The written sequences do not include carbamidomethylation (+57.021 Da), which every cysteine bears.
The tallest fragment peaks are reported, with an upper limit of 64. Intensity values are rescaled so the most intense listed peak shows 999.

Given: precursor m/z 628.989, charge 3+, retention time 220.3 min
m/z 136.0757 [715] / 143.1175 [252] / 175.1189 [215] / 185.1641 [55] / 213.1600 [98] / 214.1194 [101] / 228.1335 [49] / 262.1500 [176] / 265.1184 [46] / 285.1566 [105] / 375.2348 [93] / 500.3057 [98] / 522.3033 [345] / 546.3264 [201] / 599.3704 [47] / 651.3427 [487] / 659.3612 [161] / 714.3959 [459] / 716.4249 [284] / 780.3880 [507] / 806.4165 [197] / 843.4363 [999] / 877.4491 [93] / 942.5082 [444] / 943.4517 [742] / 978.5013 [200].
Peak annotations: y1 +R 175.1189; y2 +S 262.1500; y3 +L 375.2348; y4 +F 522.3033; y5 +E 651.3427; y6 +E 780.3880; y7 +Y 943.4517; b4 500.3057; b5 +V 599.3704; b6 +D 714.3959; b7 +E 843.4363; b8 +V 942.5082; int IV-CO 185.1641; int IV 213.1600; immonium Y 136.0757
Proposed peptide: RMIVVDEVYEEFLSR [very strong]
Mods: none; Molecular formula: C84H133N21O26S; Monoisotopic mass: 1883.9451 Da; Intensity explained: 76%; Bond coverage: 11 of 14; Protein: NAD+-dependent succinate semialdehyde dehydrogenase (sad-I, Q88K05); Position in protein: 270-284; Protein's organism: Pseudomonas putida; Order not fixed by the main ion series: R1-V4

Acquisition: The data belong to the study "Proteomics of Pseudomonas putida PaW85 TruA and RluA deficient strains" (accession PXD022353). Organism of origin: Pseudomonas putida KT2440. Recorded for this sample: strain: PaW85 (KT2440 isogenic); material: whole cells; genotype: wild type; medium: M9 glucose + casamino acids; time: mid-log phase. Protein cleavage by trypsin. The measurements were made on LTQ Orbitrap XL.